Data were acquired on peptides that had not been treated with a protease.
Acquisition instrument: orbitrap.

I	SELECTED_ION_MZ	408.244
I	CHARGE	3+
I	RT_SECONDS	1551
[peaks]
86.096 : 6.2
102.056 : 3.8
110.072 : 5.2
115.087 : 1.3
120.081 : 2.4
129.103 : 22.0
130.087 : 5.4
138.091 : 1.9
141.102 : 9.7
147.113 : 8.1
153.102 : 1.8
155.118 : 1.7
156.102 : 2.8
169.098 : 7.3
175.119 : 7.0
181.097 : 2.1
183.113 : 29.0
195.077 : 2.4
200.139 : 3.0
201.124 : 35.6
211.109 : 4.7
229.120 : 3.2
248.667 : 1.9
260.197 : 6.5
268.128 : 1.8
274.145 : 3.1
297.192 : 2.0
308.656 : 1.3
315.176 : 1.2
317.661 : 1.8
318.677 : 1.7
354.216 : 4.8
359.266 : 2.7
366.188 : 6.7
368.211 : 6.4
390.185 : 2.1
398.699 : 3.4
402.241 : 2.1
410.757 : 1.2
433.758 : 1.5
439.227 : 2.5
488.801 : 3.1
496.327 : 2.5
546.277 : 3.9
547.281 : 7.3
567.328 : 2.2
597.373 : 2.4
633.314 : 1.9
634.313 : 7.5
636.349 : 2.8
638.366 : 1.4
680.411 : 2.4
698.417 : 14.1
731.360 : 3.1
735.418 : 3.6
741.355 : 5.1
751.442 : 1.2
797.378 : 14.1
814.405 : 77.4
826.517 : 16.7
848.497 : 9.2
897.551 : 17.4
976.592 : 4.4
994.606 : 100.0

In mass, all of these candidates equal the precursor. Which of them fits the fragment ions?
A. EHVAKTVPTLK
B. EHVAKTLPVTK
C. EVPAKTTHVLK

EVPAKTTHVLK, listed as C.

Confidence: secure, 99%
Identified fragments: 147.113 = y_1, 260.197 = y_2, 359.266 = y_3, 496.327 = y_4, 248.667 = y_4++, 597.373 = y_5, 698.417 = y_6, 826.517 = y_7, 897.551 = y_8, 994.606 = y_9, 229.120 = b_2, 129.103 = y_1-H2O, 130.087 = y_1-NH3, 680.411 = y_6-H2O, 976.592 = y_9-H2O, 488.801 = y_9-H2O++, 211.109 = b_2-H2O, 102.056 = a_1, 201.124 = a_2, 402.241 = p-H2O+++, 141.102 = internal PA-CO, 169.098 = internal PA, 200.139 = internal AK, 297.192 = internal PAK, 636.349 = internal PAKTTH, 86.096 = L/I immonium, 110.072 = H immonium